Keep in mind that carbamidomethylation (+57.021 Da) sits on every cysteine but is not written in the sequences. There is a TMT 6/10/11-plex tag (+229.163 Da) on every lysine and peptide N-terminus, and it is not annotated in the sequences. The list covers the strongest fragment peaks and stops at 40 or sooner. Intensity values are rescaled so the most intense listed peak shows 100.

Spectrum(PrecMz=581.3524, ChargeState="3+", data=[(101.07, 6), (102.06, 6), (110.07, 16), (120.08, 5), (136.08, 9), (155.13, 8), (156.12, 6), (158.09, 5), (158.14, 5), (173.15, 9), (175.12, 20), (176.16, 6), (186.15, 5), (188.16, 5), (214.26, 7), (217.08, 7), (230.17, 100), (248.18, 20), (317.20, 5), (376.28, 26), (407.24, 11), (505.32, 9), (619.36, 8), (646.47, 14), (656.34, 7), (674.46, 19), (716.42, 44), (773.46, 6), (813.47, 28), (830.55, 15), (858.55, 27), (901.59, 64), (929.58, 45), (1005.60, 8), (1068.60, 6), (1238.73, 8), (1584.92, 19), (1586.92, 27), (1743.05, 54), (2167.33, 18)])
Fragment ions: {"immonium E": 102.06, "whole tag": 230.17, "b1": 317.20, "y1": 376.28, "y5^2+": 407.24, "y2": 505.32, "y3": 619.36, "a2": 646.47, "b2": 674.46, "y4": 716.42, "y5": 813.47, "a4": 830.55, "b4": 858.55, "a5": 901.59, "b5": 929.58, "y8": 1068.60}
Likeliest peptide: SKPSAPPNEK, near certain, 99%
Mods: only the fixed ones | Calculated mass: 1741.0343 Da | Precursor error: +0.6 ppm | Matched intensity: 60% | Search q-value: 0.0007 | Protein's organism: Homo sapiens | Residues whose order the peaks leave open: P3-S4

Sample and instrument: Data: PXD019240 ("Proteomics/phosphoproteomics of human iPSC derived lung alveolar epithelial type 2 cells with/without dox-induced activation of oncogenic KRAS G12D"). The material is from Homo sapiens. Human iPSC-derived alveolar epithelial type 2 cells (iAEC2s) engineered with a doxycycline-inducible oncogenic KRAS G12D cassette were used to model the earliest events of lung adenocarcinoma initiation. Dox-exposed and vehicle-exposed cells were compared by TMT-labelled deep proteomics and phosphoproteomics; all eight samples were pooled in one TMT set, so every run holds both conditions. Recorded for this sample: strain: iPSC line with NKX2-1 GFP and SFTPC tdTomato reporters; material: iPSC-derived alveolar epithelial type 2 cells; genotype: doxycycline-inducible KRAS G12D in AAVS1; extract: whole proteome; tmt mix: doxycycline vs vehicle. Enzyme: trypsin. Spectrometer: Q Exactive HF-X. The software merged each recognised isotope cluster into one peak at charge 1.